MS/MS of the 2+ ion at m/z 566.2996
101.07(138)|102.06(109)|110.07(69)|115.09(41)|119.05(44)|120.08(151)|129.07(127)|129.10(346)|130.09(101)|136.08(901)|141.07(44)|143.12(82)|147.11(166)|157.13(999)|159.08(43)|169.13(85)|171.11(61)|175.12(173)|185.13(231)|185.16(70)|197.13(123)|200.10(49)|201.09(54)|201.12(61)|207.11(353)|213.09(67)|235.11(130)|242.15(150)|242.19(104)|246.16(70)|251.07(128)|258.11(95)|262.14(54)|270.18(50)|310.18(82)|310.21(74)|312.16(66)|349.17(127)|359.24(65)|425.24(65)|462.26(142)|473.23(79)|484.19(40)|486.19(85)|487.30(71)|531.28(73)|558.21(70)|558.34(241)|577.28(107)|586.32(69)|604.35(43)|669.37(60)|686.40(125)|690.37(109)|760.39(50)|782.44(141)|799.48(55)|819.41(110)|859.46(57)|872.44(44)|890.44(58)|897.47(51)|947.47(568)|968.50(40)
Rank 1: AIGAELDLSDK
P(correct): 99%
Monoisotopic mass: 1130.5819 Da
Error: +2.4 ppm
Intensity explained: 41%
Cleavages seen: 9 of 10
Protein match: Glutaredoxin-dependent peroxiredoxin (D9Q98_003322, A0A9D4TSN2)
Residues: 159-169
Cleavage: one end was not made by the enzyme
Residues the ladder does not order: A1-I2
Matched peaks: 102.06 [immonium E] | 129.10 [y1-H2O] | 130.09 [y1-NH3] | 147.11 [y1] | 157.13 [a2] | 185.13 [b2] | 242.15 [b3] | 258.11 [int GAE] | 262.14 [y2] | 349.17 [y3] | 462.26 [y4] | 577.28 [y5] | 690.37 [y6] | 819.41 [y7] | 890.44 [y8] | 947.47 [y9]

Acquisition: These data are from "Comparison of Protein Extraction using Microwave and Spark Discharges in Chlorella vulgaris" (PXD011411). The material is from Chlorella vulgaris. Experimental condition: material: whole cells; treatment: spark discharge; extract: pellet; time: directly processed. The digesting enzyme was trypsin. The instrument was Q Exactive, and the fragmentation method was HCD.